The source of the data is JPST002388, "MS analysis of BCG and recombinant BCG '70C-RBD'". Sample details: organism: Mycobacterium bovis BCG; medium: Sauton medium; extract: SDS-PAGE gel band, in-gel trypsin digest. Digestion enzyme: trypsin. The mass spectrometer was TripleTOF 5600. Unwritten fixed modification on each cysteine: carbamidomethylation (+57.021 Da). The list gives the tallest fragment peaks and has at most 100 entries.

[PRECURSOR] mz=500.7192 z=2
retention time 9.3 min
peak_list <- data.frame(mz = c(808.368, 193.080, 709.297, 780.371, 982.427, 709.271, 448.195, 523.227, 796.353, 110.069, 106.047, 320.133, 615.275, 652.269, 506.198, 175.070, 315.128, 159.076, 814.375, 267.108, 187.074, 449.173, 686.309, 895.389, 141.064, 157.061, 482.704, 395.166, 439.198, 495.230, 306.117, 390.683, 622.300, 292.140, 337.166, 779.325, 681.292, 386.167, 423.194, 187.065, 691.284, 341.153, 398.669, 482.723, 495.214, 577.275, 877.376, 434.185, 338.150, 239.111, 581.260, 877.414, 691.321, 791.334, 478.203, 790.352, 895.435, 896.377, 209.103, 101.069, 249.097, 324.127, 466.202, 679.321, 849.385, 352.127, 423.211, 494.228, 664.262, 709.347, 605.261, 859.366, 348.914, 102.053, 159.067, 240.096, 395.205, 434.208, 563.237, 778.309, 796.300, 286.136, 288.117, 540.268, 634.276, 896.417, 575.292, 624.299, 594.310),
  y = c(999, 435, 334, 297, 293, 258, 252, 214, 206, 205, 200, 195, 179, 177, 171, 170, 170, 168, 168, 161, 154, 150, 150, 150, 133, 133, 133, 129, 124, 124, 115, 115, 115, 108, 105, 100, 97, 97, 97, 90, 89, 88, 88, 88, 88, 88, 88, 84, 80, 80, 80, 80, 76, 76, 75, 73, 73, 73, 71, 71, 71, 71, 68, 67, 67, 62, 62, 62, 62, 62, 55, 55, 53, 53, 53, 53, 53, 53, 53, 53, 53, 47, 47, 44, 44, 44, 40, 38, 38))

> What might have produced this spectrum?
#1 GEQAHEGVSS (99%)

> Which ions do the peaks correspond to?
110.069 -> imm(H), 159.076 -> a2, 175.070 -> y2-H2O, 187.074 -> b2, 193.080 -> y2, 209.103 -> internal AH, 249.097 -> internal HE-H2O, 267.108 -> internal HE, 315.128 -> b3, 386.167 -> b4, 395.166 -> internal AHEG, 439.198 -> b9-H2O(2+), 448.195 -> b9(2+), 466.202 -> internal EQAH, 495.230 -> a5, 506.198 -> b5-NH3, 523.227 -> b5, 615.275 -> y6, 652.269 -> b6, 681.292 -> a7, 686.309 -> y7, 691.284 -> b7-H2O, 709.297 -> b7, 790.352 -> b8-H2O, 791.334 -> b8-NH3, 796.353 -> y8-H2O, 808.368 -> b8, 814.375 -> y8, 877.376 -> b9-H2O, 895.389 -> b9

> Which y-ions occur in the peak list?
y2, y6, y7 and y8.